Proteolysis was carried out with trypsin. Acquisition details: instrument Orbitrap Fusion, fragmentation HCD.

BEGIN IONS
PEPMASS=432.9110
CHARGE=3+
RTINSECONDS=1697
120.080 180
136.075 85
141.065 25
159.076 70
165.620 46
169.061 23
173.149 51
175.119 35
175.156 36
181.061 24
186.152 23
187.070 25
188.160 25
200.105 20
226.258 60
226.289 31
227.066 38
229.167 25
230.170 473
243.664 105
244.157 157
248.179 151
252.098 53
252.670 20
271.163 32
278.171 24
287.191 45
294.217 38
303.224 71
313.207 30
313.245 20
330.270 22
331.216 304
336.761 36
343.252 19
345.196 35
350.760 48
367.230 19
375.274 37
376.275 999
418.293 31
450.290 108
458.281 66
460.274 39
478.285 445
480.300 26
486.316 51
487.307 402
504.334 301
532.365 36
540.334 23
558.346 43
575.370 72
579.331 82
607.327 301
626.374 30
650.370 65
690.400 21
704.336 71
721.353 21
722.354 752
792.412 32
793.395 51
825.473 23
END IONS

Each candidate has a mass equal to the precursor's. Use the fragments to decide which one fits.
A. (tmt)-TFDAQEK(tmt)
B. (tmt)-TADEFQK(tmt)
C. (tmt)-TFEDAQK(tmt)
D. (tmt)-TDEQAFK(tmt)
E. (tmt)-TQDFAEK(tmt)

The answer is C.

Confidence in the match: 99%
Marked peaks:
y1 376.275
b4 722.354
whole tag 230.170
b2 478.285
y2-NH3 487.307
b1 331.216
y2 504.334
b3 607.327
imm F 120.080
y2-NH3^2+ 244.157
a2 450.290
a3 579.331
y3 575.370
a1 303.224
int(DA-CO) 159.076
b5 793.395
y3-NH3 558.346
b2-H2O 460.274
int(DA) 187.070
y4 690.400
int(AQ) 200.105
y2^2+ 252.670